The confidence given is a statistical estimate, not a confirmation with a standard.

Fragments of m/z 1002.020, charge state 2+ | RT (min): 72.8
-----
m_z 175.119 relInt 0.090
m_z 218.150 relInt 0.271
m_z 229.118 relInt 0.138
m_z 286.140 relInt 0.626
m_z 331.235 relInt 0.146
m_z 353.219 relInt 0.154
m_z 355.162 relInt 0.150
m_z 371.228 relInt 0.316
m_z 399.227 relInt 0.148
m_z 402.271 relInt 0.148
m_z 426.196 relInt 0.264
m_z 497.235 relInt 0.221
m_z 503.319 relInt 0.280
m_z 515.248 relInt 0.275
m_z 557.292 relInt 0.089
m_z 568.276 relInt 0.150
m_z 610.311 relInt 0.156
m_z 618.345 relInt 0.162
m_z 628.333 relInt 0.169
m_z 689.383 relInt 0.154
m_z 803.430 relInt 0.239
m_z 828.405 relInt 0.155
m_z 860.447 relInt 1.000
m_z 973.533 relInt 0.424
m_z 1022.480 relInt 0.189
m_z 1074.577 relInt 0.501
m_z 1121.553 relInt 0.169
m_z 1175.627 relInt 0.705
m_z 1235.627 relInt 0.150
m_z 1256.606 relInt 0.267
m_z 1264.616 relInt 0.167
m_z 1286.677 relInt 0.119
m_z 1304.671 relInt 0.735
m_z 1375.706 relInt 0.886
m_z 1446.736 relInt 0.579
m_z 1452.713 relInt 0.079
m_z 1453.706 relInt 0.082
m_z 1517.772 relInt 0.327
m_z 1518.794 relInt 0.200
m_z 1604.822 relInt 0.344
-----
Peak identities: 218.150 -> y2; 331.235 -> y3; 402.271 -> y4; 503.319 -> y5; 618.345 -> y6; 689.383 -> y7; 803.430 -> y8; 860.447 -> y9; 973.533 -> y10; 1074.577 -> y11; 1175.627 -> y12; 1304.671 -> y13; 1375.706 -> y14; 1446.736 -> y15; 1517.772 -> y16; 1604.822 -> y17; 229.118 -> b2; 286.140 -> b3; 399.227 -> b4; 557.292 -> b6; 628.333 -> b7; 828.405 -> b9; 371.228 -> a4
Sequence: LDGLSAAAETTLGNADTALAK
Probability correct: 99%
Calculated monoisotopic mass: 2002.0219 Da; Intensity explained: 75%; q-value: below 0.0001; From protein: Mammalian cell entry related domain protein (Pden_2315, A1B4G2); Position in protein: 215-235

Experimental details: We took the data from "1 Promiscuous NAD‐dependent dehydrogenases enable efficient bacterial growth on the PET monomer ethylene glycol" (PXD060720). Biological source: Paracoccus denitrificans SD1. Recorded for this sample: material: cells. Protease for the digest: trypsin. Precursors were fragmented using HCD; instrument: Orbitrap Exploris 480.